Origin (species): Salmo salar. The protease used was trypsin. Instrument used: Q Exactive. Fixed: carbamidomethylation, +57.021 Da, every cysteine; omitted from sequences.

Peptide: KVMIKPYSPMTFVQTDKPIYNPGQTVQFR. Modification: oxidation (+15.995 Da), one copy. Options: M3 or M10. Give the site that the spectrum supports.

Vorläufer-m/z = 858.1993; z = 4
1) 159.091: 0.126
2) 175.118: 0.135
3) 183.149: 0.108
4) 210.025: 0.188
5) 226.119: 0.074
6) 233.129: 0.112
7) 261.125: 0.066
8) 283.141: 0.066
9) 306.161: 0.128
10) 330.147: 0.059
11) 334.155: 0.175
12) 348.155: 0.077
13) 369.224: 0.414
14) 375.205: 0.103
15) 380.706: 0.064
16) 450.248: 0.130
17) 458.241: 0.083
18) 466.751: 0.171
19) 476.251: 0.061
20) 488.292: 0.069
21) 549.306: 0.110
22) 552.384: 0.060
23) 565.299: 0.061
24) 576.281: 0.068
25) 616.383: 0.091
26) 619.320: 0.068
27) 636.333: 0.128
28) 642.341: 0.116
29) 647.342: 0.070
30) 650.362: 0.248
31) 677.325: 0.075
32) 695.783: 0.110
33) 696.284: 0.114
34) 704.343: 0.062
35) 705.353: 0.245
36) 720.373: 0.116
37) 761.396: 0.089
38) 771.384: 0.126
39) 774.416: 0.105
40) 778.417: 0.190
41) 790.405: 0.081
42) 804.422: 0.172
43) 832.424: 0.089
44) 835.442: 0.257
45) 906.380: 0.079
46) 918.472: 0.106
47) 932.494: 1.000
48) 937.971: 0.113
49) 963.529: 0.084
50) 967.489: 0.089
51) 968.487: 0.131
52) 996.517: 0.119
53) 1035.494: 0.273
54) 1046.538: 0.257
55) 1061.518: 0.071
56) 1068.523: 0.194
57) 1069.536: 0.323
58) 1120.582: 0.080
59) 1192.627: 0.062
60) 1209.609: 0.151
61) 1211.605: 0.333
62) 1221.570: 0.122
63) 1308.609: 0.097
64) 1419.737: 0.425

The assignment to M3 agrees with b3 at 375.205, b5 at 616.383 and b8 at 963.529, while the assignment to M10 does not. The residue carrying it is M3: KVM[Oxidation]IKPYSPMTFVQTDKPIYNPGQTVQFR.

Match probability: 99%
Peak annotations:
175.118 y1
261.125 M[Oxidation]I internal
283.141 PGQ internal
330.147 PMT internal
348.155 PYS internal
375.205 b3
380.706 y6-H2O^2+
450.248 y3
458.241 y8-NH3^2+
466.751 y8^2+
476.251 KPYS internal
488.292 b4
549.306 y4
552.384 b5-CH4SO
576.281 PMTFV internal
616.383 b5
650.362 y5
704.343 PMTFVQ internal
720.373 b12^2+
761.396 y6-NH3
774.416 y13^2+
778.417 y6
835.442 y7
932.494 y8
937.971 y16-NH3^2+
963.529 b8
1046.538 y9
1192.627 b20^2+
1209.609 y10
1419.737 y12
Probably mixed in: KFTGDEIQYGQSWTYECLPPR, charge 3, m/z 859.07; its peaks: y3 369.224, y5 642.341, y6 771.384, y8 1035.494, y9 1221.570, y10 1308.609